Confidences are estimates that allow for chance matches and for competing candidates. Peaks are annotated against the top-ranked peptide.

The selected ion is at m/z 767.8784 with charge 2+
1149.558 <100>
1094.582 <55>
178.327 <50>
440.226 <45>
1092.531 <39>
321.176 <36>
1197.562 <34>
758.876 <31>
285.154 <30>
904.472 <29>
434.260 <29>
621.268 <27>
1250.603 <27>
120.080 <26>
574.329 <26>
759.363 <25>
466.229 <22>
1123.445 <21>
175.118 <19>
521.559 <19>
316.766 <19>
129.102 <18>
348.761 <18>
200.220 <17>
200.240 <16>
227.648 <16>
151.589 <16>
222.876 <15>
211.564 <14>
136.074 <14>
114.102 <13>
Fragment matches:
321.176: y3
434.260: y4
904.472: y8
1092.531: y10
1149.558: y11
1250.603: y12
285.154: b3
129.102: y1-H2O
1197.562: b12-NH3
758.876: p-H2O++
759.363: p-NH3++
Ranked matches:
1. IGNTGGMNENILSSK - strong, 90%
PTMs: none | Elemental formula: C62H107N19O24S | Monoisotopic mass: 1533.7457 Da | Error: -2.3 ppm | Share of listed intensity explained: 46% | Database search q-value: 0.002

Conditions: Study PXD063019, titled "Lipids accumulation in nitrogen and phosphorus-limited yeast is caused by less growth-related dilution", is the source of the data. Organisms in this study: Yarrowia lipolytica and Rhodotorula toruloides. Sample conditions: strain: IFO0880; material: cells; method: label-free data-dependent acquisition, Orbitrap Fusion Lumos. The peptides come from proteins digested with trypsin. Peptide fragmentation: HCD.